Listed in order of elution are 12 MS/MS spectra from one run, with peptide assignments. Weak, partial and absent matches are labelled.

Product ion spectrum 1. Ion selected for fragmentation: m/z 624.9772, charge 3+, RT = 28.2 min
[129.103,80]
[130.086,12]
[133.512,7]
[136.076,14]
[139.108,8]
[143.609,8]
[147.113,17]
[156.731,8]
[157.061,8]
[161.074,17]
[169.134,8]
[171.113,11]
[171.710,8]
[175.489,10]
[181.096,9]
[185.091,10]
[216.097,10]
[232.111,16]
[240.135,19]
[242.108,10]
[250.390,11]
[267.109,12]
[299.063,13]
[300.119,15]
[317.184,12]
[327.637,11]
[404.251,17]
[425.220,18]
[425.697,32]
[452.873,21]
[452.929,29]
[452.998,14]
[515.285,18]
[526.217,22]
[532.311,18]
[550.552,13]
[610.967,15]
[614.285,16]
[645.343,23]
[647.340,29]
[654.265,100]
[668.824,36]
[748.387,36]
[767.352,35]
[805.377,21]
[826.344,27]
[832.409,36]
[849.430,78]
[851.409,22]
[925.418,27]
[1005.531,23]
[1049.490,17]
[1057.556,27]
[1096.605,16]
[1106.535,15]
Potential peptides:
- (+57.02)-MAHEGALTGVTTDQKEK (0.60)
- MAH(+57.02)EGALTGVTTDQKEK (0.10)
- something else (0.30)
Same sequence; the site is what is uncertain.
Measured neutral mass: 1871.910 Da
Ions assigned for the leading candidate: {"129.103": "y(1)-H2O", "130.086": "y(1)-NH3", "147.113": "y(1)", "161.074": "a(1)", "232.111": "a(2)", "267.109": "internal HE", "327.637": "b(6)^2", "404.251": "y(3)", "425.220": "y(7)^2", "425.697": "b(8)-H2O^2", "515.285": "y(4)-NH3", "526.217": "b(4)", "532.311": "y(4)", "647.340": "y(5)", "654.265": "b(6)", "748.387": "y(6)", "767.352": "b(7)", "832.409": "y(7)-NH3", "849.430": "y(7)", "925.418": "b(9)", "1005.531": "y(9)"}

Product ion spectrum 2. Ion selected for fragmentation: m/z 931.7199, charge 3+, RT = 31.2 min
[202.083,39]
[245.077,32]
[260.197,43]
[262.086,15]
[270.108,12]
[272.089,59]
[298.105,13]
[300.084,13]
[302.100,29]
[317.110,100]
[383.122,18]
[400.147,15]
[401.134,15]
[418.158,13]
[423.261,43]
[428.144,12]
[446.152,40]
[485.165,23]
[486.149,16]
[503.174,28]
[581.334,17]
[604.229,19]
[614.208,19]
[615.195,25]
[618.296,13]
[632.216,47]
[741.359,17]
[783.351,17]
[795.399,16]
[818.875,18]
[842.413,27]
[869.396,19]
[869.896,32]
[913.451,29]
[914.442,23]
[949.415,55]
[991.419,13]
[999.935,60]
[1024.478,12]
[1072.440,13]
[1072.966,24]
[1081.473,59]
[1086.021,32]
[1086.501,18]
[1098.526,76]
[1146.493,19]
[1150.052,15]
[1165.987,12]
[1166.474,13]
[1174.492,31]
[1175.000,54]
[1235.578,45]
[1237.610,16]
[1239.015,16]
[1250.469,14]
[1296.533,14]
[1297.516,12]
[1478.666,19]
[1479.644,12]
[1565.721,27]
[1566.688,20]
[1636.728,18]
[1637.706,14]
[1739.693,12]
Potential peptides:
- (+57.02)-SGDEGEYTC(+57.02)TASNEHGQATC(+57.02)SAYLK (0.65)
- something else (0.35)
Measured neutral mass: 2792.138 Da
Ions assigned: {"202.083": "b(2)", "245.077": "internal DE", "260.197": "y(2)", "262.086": "internal TC(+57.02)", "302.100": "internal GDE", "317.110": "b(3)", "418.158": "a(4)", "423.261": "y(3)", "428.144": "b(4)-H2O", "446.152": "b(4)", "485.165": "b(5)-H2O", "503.174": "b(5)", "581.334": "y(5)", "614.208": "b(6)-H2O", "618.296": "y(11)^2", "632.216": "b(6)", "741.359": "y(6)", "783.351": "y(14)^2", "818.875": "y(15)^2", "842.413": "y(7)", "869.396": "y(16)^2", "869.896": "y(16)^2 13C", "913.451": "y(8)", "949.415": "y(17)^2", "991.419": "y(18)-NH3^2", "999.935": "y(18)^2", "1024.478": "y(9)-NH3", "1072.966": "y(19)-NH3^2", "1081.473": "y(19)^2", "1098.526": "y(10)", "1165.987": "y(21)-NH3^2", "1174.492": "y(21)^2", "1175.000": "y(21)^2 13C", "1235.578": "y(11)", "1239.015": "y(22)^2", "1296.533": "y(23)^2", "1478.666": "y(13)", "1565.721": "y(14)", "1636.728": "y(15)"}

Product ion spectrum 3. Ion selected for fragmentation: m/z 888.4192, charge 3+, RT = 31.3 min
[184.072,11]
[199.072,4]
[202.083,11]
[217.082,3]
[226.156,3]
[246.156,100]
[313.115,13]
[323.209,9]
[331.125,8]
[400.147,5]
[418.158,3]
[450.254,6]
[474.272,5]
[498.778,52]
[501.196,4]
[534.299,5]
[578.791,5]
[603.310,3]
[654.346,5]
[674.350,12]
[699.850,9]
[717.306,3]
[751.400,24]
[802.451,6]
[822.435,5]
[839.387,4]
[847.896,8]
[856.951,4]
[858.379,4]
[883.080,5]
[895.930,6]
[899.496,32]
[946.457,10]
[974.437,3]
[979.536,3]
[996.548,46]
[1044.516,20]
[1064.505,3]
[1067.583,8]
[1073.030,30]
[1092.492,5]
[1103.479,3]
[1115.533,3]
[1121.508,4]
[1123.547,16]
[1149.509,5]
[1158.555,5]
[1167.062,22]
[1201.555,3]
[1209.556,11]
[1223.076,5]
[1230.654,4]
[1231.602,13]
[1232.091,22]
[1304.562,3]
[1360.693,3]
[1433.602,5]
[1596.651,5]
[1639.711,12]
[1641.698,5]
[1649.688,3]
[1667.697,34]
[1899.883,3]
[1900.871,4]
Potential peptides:
- (+57.02)-GSESTGPVTC(+57.02)RDEYAPPKAELDAR (0.65)
- something else (0.35)
Measured neutral mass: 2662.236 Da
Ions assigned: {"184.072": "b(2)-H2O", "199.072": "internal SE-H2O", "202.083": "b(2)", "217.082": "internal SE", "226.156": "internal PK", "246.156": "y(2)", "313.115": "b(3)-H2O", "323.209": "internal PPK", "331.125": "b(3)", "400.147": "b(4)-H2O", "418.158": "b(4)", "450.254": "y(8)^2", "474.272": "y(4)", "498.778": "y(9)^2", "501.196": "b(5)-H2O", "534.299": "y(10)^2", "603.310": "y(5)", "654.346": "internal PKAELD", "674.350": "y(6)", "717.306": "b(13)^2", "802.451": "y(7)", "895.930": "y(15)^2", "899.496": "y(8)", "946.457": "y(16)^2", "979.536": "y(9)-NH3", "996.548": "y(9)", "1044.516": "y(18)^2", "1064.505": "y(19)-NH3^2", "1067.583": "y(10)", "1073.030": "y(19)^2", "1123.547": "y(20)^2", "1158.555": "y(21)-NH3^2", "1167.062": "y(21)^2", "1209.556": "b(22)^2", "1223.076": "y(22)-NH3^2", "1230.654": "y(11)", "1231.602": "y(22)^2", "1304.562": "b(12)", "1433.602": "b(13)", "1596.651": "b(14)", "1639.711": "a(15)", "1649.688": "b(15)-H2O", "1667.697": "b(15)"}

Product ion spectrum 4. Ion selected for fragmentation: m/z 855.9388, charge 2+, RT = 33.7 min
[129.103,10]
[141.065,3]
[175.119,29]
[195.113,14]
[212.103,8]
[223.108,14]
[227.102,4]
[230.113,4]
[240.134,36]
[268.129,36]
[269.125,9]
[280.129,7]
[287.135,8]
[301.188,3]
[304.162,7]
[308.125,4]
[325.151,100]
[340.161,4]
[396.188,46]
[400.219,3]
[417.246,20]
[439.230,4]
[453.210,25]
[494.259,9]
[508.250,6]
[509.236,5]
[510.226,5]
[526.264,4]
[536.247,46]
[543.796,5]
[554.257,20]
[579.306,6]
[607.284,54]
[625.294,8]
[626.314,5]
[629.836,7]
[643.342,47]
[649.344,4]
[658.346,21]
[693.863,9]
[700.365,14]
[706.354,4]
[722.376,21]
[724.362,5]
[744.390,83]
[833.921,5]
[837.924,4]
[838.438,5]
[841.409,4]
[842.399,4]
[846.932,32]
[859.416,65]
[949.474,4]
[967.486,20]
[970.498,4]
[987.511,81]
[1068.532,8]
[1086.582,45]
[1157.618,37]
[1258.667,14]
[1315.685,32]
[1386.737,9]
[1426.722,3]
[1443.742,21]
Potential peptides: no peptide assigned
Measured neutral mass: 1709.863 Da

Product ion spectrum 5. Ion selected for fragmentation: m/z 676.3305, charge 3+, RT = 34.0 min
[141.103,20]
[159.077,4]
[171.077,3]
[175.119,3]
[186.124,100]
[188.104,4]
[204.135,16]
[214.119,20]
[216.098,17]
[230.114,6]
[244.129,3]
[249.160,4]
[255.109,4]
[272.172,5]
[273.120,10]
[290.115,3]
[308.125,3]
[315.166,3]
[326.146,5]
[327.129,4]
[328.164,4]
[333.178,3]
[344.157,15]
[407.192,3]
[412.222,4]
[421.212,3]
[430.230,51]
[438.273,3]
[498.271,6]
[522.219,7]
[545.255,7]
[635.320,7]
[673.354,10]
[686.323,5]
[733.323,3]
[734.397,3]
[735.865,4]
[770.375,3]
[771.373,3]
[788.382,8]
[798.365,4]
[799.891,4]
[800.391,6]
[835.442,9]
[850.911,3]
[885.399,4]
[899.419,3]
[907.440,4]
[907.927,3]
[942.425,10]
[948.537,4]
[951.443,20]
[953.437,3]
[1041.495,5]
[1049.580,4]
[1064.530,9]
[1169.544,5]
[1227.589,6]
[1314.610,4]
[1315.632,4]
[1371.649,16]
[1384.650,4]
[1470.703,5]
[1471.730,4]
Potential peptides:
- (+57.02)-GVNTGAVGSYIYDKDPEGK (0.70)
- something else (0.30)
Measured neutral mass: 2025.970 Da
Ions assigned: {"159.077": "internal TG", "186.124": "a(2)", "188.104": "internal NT-CO", "204.135": "y(2)", "214.119": "b(2)", "216.098": "internal NT", "230.114": "internal TGA", "244.129": "internal DK", "255.109": "internal NTG-H2O", "273.120": "internal NTG", "290.115": "internal GSY-H2O", "308.125": "internal GSY", "315.166": "y(3)-H2O", "328.164": "b(3)", "333.178": "y(3)", "344.157": "internal NTGA", "407.192": "internal YDK", "412.222": "y(4)-H2O", "421.212": "internal GSYI", "430.230": "y(4)", "522.219": "internal YDKD", "545.255": "y(5)", "673.354": "y(6)", "686.323": "y(12)^2", "735.865": "y(13)^2", "770.375": "y(7)-H2O", "771.373": "y(14)^2", "788.382": "y(7)", "799.891": "y(15)^2", "800.391": "b(9)", "907.440": "y(17)^2", "951.443": "y(8)", "1064.530": "y(9)", "1227.589": "y(10)", "1314.610": "y(11)", "1371.649": "y(12)", "1470.703": "y(13)"}

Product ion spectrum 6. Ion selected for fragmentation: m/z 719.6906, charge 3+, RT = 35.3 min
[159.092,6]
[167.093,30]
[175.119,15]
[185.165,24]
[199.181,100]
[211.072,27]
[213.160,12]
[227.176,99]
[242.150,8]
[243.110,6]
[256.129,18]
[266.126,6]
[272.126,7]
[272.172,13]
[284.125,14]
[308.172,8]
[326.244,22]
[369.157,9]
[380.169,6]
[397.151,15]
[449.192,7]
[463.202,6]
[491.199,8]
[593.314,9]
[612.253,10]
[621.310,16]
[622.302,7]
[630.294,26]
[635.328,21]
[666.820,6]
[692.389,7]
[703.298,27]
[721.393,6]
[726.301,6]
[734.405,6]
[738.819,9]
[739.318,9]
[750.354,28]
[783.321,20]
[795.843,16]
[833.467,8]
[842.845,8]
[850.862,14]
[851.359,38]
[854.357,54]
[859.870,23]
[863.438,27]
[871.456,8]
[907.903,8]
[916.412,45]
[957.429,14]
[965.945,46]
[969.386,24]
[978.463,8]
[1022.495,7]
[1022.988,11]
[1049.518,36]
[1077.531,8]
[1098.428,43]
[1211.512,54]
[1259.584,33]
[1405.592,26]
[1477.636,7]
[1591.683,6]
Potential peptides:
- ILVIQNAH(+57.02)LEDAGNYNC(+57.02)R (0.90)
Calculated monoisotopic mass: 2156.0433 Da; Explained intensity: 65%; Measured neutral mass: 2156.050 Da
Ions assigned: {"175.119": "y(1)", "185.165": "internal LV-CO", "199.181": "a(2)", "213.160": "internal LV", "227.176": "b(2)", "242.150": "internal IQ", "243.110": "internal QN", "266.126": "internal AH(+57.02)", "308.172": "internal H(+57.02)L", "326.244": "b(3)", "380.169": "internal NAH(+57.02)", "449.192": "y(3)", "612.253": "y(4)", "703.298": "y(11)^2", "726.301": "y(5)", "738.819": "y(12)^2", "739.318": "y(12)^2 13C", "783.321": "y(6)", "795.843": "y(13)^2", "850.862": "y(14)-H2O^2", "851.359": "y(14)-NH3^2", "854.357": "y(7)", "859.870": "y(14)^2", "907.903": "y(15)-NH3^2", "916.412": "y(15)^2", "957.429": "y(16)-NH3^2", "965.945": "y(16)^2", "969.386": "y(8)", "1022.495": "y(17)^2", "1022.988": "y(17)^2 13C", "1098.428": "y(9)", "1211.512": "y(10)", "1405.592": "y(11)"}

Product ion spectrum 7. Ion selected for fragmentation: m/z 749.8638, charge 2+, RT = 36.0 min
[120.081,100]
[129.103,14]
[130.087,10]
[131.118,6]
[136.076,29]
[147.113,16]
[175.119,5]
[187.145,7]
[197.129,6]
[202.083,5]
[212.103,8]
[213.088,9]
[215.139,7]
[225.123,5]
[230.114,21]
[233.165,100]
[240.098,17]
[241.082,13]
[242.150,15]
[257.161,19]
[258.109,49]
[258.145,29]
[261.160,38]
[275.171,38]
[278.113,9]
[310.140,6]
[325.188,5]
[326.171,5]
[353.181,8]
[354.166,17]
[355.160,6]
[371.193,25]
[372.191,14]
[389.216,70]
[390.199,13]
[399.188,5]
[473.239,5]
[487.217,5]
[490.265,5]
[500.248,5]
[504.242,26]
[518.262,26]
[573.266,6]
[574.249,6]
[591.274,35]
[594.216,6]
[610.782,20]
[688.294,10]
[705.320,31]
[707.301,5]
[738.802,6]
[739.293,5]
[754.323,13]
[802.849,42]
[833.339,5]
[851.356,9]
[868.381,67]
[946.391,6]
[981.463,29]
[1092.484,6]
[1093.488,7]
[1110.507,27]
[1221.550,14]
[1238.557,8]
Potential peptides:
- FLQEIYNSNN(+0.98)QK (0.98)
Calculated monoisotopic mass: 1497.7100 Da; Explained intensity: 82%; Measured neutral mass: 1497.713 Da
Ions assigned: {"120.081": "imm F", "129.103": "y(1)-H2O", "130.087": "y(1)-NH3", "136.076": "imm Y", "147.113": "y(1)", "202.083": "internal NS", "230.114": "internal QE-CO", "233.165": "a(2)", "240.098": "internal QE-H2O", "242.150": "internal LQ", "257.161": "y(2)-H2O", "258.109": "internal QE", "258.145": "y(2)-NH3", "261.160": "b(2)", "275.171": "y(2)", "278.113": "internal YN", "353.181": "internal LQE-H2O", "371.193": "internal LQE", "372.191": "b(3)-NH3", "389.216": "b(3)", "390.199": "y(3)", "487.217": "y(4)-NH3", "490.265": "a(4)", "500.248": "b(4)-H2O", "504.242": "y(4)", "518.262": "b(4)", "573.266": "y(5)-H2O", "574.249": "y(5)-NH3", "591.274": "y(5)", "610.782": "y(10)-H2O^2", "688.294": "y(6)-NH3", "705.320": "y(6)", "851.356": "y(7)-NH3", "868.381": "y(7)", "981.463": "y(8)", "1093.488": "y(9)-NH3", "1110.507": "y(9)", "1221.550": "y(10)-NH3", "1238.557": "y(10)"}

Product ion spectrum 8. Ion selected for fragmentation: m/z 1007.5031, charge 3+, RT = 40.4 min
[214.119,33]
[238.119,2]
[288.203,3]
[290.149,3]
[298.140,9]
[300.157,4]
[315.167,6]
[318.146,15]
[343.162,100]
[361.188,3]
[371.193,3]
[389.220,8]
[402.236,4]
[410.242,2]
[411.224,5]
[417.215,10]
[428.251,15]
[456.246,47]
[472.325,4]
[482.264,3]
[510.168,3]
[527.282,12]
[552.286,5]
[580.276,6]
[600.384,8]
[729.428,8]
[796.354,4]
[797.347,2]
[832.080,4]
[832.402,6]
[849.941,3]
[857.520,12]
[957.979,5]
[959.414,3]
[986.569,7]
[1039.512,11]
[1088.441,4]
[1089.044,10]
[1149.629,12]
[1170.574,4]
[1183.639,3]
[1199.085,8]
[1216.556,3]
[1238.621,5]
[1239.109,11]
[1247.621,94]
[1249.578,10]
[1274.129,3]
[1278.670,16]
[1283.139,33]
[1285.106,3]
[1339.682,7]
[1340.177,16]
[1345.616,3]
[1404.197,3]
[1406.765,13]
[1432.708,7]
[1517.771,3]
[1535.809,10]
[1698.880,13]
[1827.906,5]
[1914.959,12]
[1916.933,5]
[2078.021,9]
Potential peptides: no peptide assigned
Measured neutral mass: 3019.487 Da

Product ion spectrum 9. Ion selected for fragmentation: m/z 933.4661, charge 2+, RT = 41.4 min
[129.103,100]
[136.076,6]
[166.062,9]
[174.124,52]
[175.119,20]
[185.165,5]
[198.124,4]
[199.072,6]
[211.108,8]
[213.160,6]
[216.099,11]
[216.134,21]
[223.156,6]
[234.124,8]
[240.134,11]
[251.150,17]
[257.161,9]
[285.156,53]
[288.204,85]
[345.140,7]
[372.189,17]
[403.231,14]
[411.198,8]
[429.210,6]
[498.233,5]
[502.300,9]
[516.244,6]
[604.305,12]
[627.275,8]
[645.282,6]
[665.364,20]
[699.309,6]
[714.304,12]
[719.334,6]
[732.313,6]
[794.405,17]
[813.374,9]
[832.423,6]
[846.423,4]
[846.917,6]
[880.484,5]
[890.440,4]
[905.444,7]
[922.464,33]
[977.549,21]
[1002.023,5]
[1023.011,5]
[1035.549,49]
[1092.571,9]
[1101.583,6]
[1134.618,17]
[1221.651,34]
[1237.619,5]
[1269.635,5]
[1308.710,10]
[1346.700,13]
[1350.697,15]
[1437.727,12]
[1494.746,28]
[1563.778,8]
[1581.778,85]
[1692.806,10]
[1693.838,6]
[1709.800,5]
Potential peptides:
- (+57.02)-VQSGSESVIQEYVDLR (0.65)
- something else (0.35)
Measured neutral mass: 1864.918 Da
Ions assigned: {"129.103": "a(1)", "136.076": "imm Y", "175.119": "y(1)", "185.165": "internal VI-CO", "213.160": "internal VI", "216.099": "internal QS", "257.161": "a(2)", "285.156": "b(2)", "288.204": "y(2)", "372.189": "b(3)", "403.231": "y(3)", "411.198": "b(4)-H2O", "429.210": "b(4)", "498.233": "b(5)-H2O", "502.300": "y(4)", "516.244": "b(5)", "627.275": "b(6)-H2O", "645.282": "b(6)", "665.364": "y(5)", "714.304": "b(7)-H2O", "732.313": "b(7)", "794.405": "y(6)", "813.374": "b(8)-H2O", "846.423": "y(15)-H2O^2", "846.917": "y(15)-NH3^2", "905.444": "y(7)-NH3", "922.464": "y(7)", "1035.549": "y(8)", "1134.618": "y(9)", "1221.651": "y(10)", "1350.697": "y(11)", "1437.727": "y(12)", "1494.746": "y(13)", "1563.778": "y(14)-H2O", "1581.778": "y(14)", "1692.806": "y(15)-NH3"}

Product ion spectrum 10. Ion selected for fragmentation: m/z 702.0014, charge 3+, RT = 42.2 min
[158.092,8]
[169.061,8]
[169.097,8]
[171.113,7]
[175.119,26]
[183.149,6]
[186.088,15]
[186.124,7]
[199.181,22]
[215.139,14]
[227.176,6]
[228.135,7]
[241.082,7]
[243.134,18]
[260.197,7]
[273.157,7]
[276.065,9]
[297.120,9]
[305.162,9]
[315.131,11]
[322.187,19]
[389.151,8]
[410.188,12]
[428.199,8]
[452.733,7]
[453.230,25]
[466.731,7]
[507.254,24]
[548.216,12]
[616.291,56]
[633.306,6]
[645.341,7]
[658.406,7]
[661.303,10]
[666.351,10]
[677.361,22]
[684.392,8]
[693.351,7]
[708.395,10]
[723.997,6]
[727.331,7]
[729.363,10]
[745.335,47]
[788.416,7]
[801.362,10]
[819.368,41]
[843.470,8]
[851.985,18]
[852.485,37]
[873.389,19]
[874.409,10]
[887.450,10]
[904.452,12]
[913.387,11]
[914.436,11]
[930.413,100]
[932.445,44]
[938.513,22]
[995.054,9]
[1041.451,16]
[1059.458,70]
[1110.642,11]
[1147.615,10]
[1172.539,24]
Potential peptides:
- (+57.02)-SKC(+57.02)DITGLLEGQEYMFR (0.70)
- something else (0.30)
Measured neutral mass: 2102.982 Da
Ions assigned: {"158.092": "y(1)-NH3", "171.113": "internal GL", "175.119": "y(1)", "186.088": "internal GQ", "199.181": "internal LL-CO", "215.139": "internal IT", "227.176": "internal LL", "243.134": "internal LE", "273.157": "b(2)", "276.065": "internal C(+57.02)D", "297.120": "internal EGQ-H2O", "305.162": "y(2)-NH3", "315.131": "internal EGQ", "322.187": "y(2)", "389.151": "internal C(+57.02)DI", "410.188": "b(7)^2", "428.199": "y(6)-H2O^2", "453.230": "y(3)", "466.731": "b(8)^2", "548.216": "b(4)", "616.291": "y(4)", "633.306": "a(5)", "661.303": "b(5)", "727.331": "y(5)-H2O", "745.335": "y(5)", "801.362": "b(7)-H2O", "819.368": "b(7)", "873.389": "y(6)", "904.452": "a(8)", "913.387": "y(7)-NH3", "914.436": "b(8)-H2O", "930.413": "y(7)", "932.445": "b(8)", "1041.451": "y(8)-H2O", "1059.458": "y(8)", "1172.539": "y(9)"}

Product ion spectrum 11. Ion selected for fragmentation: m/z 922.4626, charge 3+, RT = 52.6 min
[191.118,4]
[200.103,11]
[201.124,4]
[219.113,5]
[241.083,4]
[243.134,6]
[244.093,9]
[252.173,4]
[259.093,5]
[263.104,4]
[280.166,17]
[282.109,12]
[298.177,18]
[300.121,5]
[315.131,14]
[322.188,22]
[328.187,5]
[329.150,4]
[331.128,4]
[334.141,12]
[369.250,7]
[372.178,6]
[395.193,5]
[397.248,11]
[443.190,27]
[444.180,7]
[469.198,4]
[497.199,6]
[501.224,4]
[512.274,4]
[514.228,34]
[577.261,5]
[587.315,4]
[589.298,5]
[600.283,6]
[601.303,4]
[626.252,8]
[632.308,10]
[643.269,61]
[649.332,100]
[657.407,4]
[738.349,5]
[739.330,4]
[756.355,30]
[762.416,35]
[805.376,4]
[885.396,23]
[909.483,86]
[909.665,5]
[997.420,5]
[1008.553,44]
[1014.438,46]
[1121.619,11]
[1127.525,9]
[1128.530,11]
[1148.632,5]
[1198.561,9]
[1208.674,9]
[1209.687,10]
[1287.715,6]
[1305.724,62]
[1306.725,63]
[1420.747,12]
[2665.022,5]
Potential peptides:
- (+57.02)-AADQAELEEIAFDPSLVFIPTEFR (0.70)
- something else (0.30)
Measured neutral mass: 2764.366 Da
Ions assigned: {"191.118": "internal AF-CO", "200.103": "b(2)", "201.124": "internal SL", "219.113": "internal AF", "241.083": "internal EE-H2O", "243.134": "internal EL", "244.093": "internal DQ", "259.093": "internal EE", "263.104": "internal FD", "280.166": "internal PSL-H2O", "282.109": "internal DPS-H2O", "298.177": "internal PSL", "300.121": "internal DPS", "315.131": "b(3)", "322.188": "y(2)", "334.141": "internal AFD", "372.178": "internal ELE", "397.248": "internal PSLV", "443.190": "b(4)", "497.199": "b(5)-NH3", "501.224": "internal ELEE", "514.228": "b(5)", "632.308": "y(5)-NH3", "643.269": "b(6)", "649.332": "y(5)", "738.349": "b(7)-H2O", "739.330": "b(7)-NH3", "756.355": "b(7)", "762.416": "y(6)", "885.396": "b(8)", "909.483": "y(7)", "997.420": "b(9)-NH3", "1008.553": "y(8)", "1014.438": "b(9)", "1127.525": "b(10)", "1128.530": "b(10) 13C", "1198.561": "b(11)", "1208.674": "y(10)", "1209.687": "y(10) 13C", "1287.715": "y(11)-H2O", "1305.724": "y(11)", "1306.725": "y(11) 13C", "1420.747": "y(12)"}

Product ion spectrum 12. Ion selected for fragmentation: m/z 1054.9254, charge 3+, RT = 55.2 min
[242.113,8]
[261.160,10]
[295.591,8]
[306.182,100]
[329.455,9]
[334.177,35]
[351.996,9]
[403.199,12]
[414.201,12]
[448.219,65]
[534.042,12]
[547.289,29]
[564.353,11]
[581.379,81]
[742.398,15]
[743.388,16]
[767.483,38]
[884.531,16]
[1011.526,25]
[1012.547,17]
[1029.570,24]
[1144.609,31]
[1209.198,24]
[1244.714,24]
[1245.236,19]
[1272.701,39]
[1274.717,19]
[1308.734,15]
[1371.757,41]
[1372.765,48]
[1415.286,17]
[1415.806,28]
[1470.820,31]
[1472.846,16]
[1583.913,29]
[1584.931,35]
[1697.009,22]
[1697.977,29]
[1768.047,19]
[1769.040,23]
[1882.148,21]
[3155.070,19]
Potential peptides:
- (+57.02)-LYNVEATSYALLALLVVKDFDSVPPIVR (0.35)
- something else (0.65)
Measured neutral mass: 3161.754 Da
Ions assigned: {"306.182": "a(2)", "334.177": "b(2)", "414.201": "internal NVEA", "448.219": "b(3)", "547.289": "b(4)", "564.353": "y(5)-NH3", "581.379": "y(5)", "767.483": "y(7)", "884.531": "y(16)^2", "1012.547": "y(9)-NH3", "1029.570": "y(9)", "1144.609": "y(10)", "1272.701": "y(11)", "1308.734": "y(24)^2", "1371.757": "y(12)", "1372.765": "y(12) 13C", "1415.286": "y(26)^2", "1470.820": "y(13)", "1583.913": "y(14)", "1697.009": "y(15)", "1768.047": "y(16)", "1769.040": "y(16) 13C"}

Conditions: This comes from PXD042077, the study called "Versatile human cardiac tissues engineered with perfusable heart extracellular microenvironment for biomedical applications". Source organism: Sus scrofa domesticus. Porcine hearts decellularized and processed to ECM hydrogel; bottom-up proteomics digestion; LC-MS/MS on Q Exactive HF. The sample: material: decellularized heart extracellular matrix hydrogel. Cleavage enzyme: trypsin. Fragmentation was carried out by HCD, with Q Exactive HF as the instrument.